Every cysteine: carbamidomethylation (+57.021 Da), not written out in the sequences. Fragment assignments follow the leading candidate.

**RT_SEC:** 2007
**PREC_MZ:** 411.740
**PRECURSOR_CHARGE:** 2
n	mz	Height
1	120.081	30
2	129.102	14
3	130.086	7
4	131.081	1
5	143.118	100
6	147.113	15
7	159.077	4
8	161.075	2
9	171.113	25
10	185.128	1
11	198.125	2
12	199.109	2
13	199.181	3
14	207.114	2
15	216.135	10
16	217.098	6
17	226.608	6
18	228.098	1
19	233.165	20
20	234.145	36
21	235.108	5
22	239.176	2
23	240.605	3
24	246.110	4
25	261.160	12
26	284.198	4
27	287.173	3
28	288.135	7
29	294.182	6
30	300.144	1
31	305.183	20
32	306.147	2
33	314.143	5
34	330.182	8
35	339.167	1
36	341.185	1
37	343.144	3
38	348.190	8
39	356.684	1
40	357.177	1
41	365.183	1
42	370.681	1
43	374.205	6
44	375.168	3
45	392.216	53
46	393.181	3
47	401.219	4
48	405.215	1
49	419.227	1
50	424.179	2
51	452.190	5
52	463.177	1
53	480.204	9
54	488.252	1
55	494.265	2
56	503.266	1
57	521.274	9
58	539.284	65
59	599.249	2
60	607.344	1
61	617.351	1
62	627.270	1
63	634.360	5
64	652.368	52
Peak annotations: 120.081 Imm-F, 129.102 y1-H2O, 130.086 y1-NH3, 131.081 internal-SA-CO, 143.118 a2, 147.113 y1, 159.077 internal-SA, 171.113 b2, 207.114 internal-FS-CO, 216.135 y2-H2O, 217.098 internal-FS-H2O, 228.098 internal-SAS-H2O, 233.165 internal-LF-CO, 234.145 y2, 235.108 internal-FS, 246.110 internal-SAS, 261.160 internal-LF, 284.198 b3, 287.173 y3-H2O, 288.135 internal-FSA-H2O, 305.183 y3, 306.147 internal-FSA, 330.182 internal-LFS-H2O, 348.190 internal-LFS, 374.205 y4-H2O, 392.216 y4, 393.181 internal-FSAS, 419.227 internal-LFSA, 521.274 y5-H2O, 539.284 y5, 634.360 y6-H2O, 652.368 y6
Likeliest peptide: GLLFSASK
Est. probability: 99%
Formula: C38H63N9O11
Monoisotopic mass: 821.4647 Da
Matched intensity: 87%
Bond coverage: 6 of 7
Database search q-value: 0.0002
Protein match: SEC14-like protein 2 (Sec14l2, Q99J08)
Taxon: Mus musculus
Order not shown by the fragments: G1-L2

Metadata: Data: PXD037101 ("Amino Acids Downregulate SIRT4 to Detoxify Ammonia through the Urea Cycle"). The sample derives from Mus musculus. Experimental condition: material: liver; extract: carbamyl-lysine peptide immunoenrichment. The proteins were cleaved with trypsin. Spectra were recorded on Orbitrap Fusion Lumos using HCD fragmentation.